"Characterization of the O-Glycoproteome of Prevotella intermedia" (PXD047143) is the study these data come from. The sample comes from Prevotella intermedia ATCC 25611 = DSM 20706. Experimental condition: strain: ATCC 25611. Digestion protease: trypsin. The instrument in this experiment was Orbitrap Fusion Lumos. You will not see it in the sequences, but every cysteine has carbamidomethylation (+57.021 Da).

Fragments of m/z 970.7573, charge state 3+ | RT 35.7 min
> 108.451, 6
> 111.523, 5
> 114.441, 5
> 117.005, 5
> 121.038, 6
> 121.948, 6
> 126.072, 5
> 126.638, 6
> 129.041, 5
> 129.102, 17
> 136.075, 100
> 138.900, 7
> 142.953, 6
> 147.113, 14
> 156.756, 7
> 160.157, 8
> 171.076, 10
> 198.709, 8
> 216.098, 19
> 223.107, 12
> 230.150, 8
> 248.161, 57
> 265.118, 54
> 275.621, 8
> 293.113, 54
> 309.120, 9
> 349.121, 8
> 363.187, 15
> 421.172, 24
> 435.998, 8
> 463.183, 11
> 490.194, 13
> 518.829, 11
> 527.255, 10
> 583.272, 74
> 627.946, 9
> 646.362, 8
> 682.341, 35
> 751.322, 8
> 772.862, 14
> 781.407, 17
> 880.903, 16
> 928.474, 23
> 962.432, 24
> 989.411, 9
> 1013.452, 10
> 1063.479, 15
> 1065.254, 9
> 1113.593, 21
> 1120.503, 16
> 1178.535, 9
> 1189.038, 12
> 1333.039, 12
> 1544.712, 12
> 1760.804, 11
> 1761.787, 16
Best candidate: YEQSYNTTYSENSDDGKFVVGYDTK
Chance of being right: 99%
Could also be: -
Chemical formula: C127H180N30O49
Calculated mass: 2909.2515 Da
Matched intensity: 70%
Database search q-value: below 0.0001
Residues whose order the peaks leave open: Y1-E2, S4-Y5, S10-E11, N12-D15, G16-K17, G21-Y22
Fragment matches: 147.113 = y1, 248.161 = y2, 363.187 = y3, 583.272 = y5, 682.341 = y6, 781.407 = y7, 928.474 = y8, 1113.593 = y10, 1544.712 = y14, 772.862 = y14++, 1760.804 = y16, 880.903 = y16++, 962.432 = y17++, 1063.479 = y19++, 1120.503 = y20++, 293.113 = b2, 421.172 = b3, 129.102 = y1-H2O, 230.150 = y2-H2O, 490.194 = b4-H2O, 265.118 = a2, 216.098 = internal-QS, 136.075 = Imm-Y